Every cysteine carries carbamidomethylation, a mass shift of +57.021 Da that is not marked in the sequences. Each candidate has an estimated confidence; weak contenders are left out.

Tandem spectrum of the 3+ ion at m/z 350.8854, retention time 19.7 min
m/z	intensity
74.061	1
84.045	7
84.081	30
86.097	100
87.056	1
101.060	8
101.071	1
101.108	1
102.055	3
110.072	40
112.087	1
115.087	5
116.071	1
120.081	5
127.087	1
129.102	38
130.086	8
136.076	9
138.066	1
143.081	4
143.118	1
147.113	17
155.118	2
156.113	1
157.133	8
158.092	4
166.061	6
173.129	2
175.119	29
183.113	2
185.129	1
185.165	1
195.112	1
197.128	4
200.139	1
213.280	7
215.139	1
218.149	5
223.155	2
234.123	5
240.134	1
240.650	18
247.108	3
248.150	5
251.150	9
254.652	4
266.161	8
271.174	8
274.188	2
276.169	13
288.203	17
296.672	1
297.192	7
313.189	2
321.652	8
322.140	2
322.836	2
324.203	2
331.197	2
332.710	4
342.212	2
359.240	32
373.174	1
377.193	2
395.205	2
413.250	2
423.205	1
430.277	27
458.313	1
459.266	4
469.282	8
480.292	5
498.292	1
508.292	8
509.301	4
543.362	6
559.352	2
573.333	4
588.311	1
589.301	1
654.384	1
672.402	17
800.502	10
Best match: IHKEIAALR (0.99)
Chemical formula: C47H83N15O12; Explained intensity: 64%; Protein: Uncharacterized protein (DPMN_167084, A0A9D4EY43); Species: Dreissena polymorpha; Observed mass: 1049.634 Da
Fragment assignments: imm(E-18) = 84.045, imm(K-17) = 84.081, imm(L/I) = 86.097, imm(K) = 101.108, imm(E) = 102.055, imm(H) = 110.072, imm(R-17) = 112.087, int AA-28 = 115.087, int AA = 143.081, int IA-28 = 157.133, y1-17 = 158.092, y1 = 175.119, int IA = 185.129, a2 = 223.155, b2 = 251.150, int HK = 266.161, y2-17 = 271.174, y2 = 288.203, y8^3 = 313.189, y3-17 = 342.212, y3 = 359.240, int HKE-18 = 377.193, int HKE = 395.205, y4-17 = 413.250, y4 = 430.277, y8^2 = 469.282, a4 = 480.292, b4 = 508.292, y5 = 543.362, y6-18 = 654.384, y6 = 672.402, y7 = 800.502

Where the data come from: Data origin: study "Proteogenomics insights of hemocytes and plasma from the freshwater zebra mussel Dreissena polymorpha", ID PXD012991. Material from Dreissena polymorpha was analysed. The sample was digested using trypsin. The mass spectrometer used for acquisition was Q Exactive.